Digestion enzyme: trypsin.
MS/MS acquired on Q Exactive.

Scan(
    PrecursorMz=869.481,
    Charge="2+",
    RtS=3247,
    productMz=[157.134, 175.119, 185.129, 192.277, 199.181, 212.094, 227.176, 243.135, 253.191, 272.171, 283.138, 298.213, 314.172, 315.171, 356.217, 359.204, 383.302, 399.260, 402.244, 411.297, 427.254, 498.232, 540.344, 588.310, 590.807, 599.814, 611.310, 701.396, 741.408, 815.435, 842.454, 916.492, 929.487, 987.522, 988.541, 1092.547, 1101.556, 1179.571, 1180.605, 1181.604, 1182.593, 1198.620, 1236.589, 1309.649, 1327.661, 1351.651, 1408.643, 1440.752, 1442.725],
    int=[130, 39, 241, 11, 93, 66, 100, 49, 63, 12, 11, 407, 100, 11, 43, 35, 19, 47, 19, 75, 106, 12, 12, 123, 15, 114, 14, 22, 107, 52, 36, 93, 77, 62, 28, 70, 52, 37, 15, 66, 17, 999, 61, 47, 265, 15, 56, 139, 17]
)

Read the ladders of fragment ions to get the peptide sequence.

Since the precursor at m/z 869.481 has charge 2+, its neutral mass is 1736.947 Da.

The y series goes from the C-terminus, and its starting value is water plus a proton (19.018):
y1 175.119: +156.101 = R
y3 402.244: +227.125 = tentatively A + R, or L/I + N, or Q + V, order unknown
y(n) 588.310: +186.066 = tentatively W, or A + D, or E + G, order unknown
y(n) 701.396: +113.086 = L/I
y(n) 815.435: +114.039 = N
y(n) 916.492: +101.057 = T
y(n) 987.522: +71.030 = A
y(n) 1101.556: +114.034 = N
y(n) 1198.620: +97.064 = P
y(n) 1327.661: +129.041 = E
y(n) 1440.752: +113.091 = L/I
MH+ - last y ion: 297.20 = a stretch of undetermined residues

Reading from the N-terminal end, the b series starts at a proton (1.007):
b2 185.129: +184.122 = tentatively A + L/I, order unknown
b3 298.213: +113.084 = L/I
b4 411.297: +113.084 = L/I
b5 540.344: +129.047 = E

Sequence with mass gaps: <gap 184.122>LLEPNATNL<gap 186.066><gap 227.125>R. I and L are not distinguished.

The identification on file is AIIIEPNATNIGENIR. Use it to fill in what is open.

Gap 184.122 -> AI (184.121)
Gap 186.066 -> GE (186.064)
Gap 227.125 -> NI (227.127)
Calculated mass 1736.942 Da; observed 1736.947 Da.

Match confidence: 0.99
Fragment ions:
1198.620,y11
298.213,b3
1327.661,y12
185.129,b2
1440.752,y13
157.134,a2
588.310,y5
599.814,y11(2+)
227.176,internal-II
916.492,y8
199.181,internal-II-CO
411.297,b4
1181.604,y11-NH3
987.522,y9
1101.556,y10
815.435,y7
243.135,internal-IE
1309.649,y12-H2O
356.217,internal-IIE
175.119,y1
701.396,y6
402.244,y3
383.302,a4
590.807,y11-H2O(2+)
1180.605,y11-H2O
540.344,b5
498.232,internal-PNATN
283.138,internal-PNA
Probably co-isolated: ISMGDGSYSTPVWSPR (2+), giving y2 272.171, y3 359.204, y6 741.408, y7 842.454, y8 929.487, y9 1092.547, y13 1408.643